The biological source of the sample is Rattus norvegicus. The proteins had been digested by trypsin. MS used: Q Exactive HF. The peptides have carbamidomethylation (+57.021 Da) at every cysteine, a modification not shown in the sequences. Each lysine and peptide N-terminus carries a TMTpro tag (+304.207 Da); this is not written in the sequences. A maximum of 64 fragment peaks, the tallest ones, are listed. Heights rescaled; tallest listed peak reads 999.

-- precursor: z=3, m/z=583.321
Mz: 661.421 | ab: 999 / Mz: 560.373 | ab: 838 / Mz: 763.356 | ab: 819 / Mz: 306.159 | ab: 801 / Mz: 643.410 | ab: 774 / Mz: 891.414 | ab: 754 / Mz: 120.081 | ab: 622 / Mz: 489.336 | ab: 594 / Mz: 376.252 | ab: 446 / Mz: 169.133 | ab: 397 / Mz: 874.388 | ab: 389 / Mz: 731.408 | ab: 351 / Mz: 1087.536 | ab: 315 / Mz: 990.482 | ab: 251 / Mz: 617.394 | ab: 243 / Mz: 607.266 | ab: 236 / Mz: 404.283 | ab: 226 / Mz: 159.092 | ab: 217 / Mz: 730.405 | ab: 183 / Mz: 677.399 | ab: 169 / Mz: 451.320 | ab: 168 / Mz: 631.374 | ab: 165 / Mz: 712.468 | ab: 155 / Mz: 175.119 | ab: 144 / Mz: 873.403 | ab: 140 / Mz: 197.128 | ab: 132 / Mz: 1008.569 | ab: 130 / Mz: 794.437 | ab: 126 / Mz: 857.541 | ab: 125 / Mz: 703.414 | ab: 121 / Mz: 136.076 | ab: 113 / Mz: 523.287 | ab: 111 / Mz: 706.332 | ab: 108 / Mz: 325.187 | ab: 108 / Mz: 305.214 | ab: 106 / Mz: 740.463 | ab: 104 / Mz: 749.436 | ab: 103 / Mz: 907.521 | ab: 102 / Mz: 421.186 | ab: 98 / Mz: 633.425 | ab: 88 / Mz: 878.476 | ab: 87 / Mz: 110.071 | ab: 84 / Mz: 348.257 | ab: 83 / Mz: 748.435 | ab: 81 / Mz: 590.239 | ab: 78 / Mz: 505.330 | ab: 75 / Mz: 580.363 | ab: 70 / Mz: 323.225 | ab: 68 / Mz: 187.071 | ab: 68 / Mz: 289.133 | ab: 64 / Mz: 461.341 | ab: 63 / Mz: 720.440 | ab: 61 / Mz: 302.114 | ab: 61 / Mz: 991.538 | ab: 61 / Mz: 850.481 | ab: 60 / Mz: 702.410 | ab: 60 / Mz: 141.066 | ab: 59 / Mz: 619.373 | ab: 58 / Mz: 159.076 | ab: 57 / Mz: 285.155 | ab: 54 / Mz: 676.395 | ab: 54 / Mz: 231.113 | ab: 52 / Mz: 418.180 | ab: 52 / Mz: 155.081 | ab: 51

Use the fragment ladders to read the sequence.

A neutral mass of 1746.941 Da follows from the precursor at m/z 583.321 with charge 3+.

Beginning at water plus a proton (19.018), read the y ions from the C-terminus:
y1 175.119: +156.101 = R
y2 306.159: +131.040 = M
y3 421.186: +115.027 = D
y4 607.266: +186.080 = W
y5 706.332: +99.066 = V
y6 763.356: +57.024 = G
y7 891.414: +128.058 = Q
y8 990.482: +99.068 = V
y9 1087.536: +97.054 = P
Remainder from the last y ion to MH+: 660.41 = a gap, left open

b ions: N-terminus first, starting mass one proton (1.007):
b1 376.252: +375.245 = A with the terminal +304.21
b2 489.336: +113.084 = L/I
b3 560.373: +71.037 = A
b4 661.421: +101.048 = T
b6 857.541: +196.120 = perhaps P + V (order unknown)

The spectrum is assigned to AIATPVQGVWDMR, calculated mass 1746.941 Da. The masses do not tell L from I, so that choice is not read from the ladders.

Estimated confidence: secure, 99%
Explained peaks: 159.092 (Imm-W) | 169.133 (internal-PV-CO) | 175.119 (y1) | 197.128 (internal-PV) | 285.155 (internal-VQG) | 289.133 (y2-NH3) | 302.114 (internal-WD) | 305.214 (tag ion) | 306.159 (y2) | 325.187 (internal-PVQ) | 348.257 (a1) | 376.252 (b1) | 421.186 (y3) | 461.341 (a2) | 489.336 (b2) | 560.373 (b3) | 590.239 (y4-NH3) | 607.266 (y4) | 633.425 (a4) | 643.410 (b4-H2O) | 661.421 (b4) | 706.332 (y5) | 740.463 (b5-H2O) | 763.356 (y6) | 857.541 (b6) | 873.403 (y7-H2O) | 874.388 (y7-NH3) | 891.414 (y7) | 990.482 (y8) | 1087.536 (y9)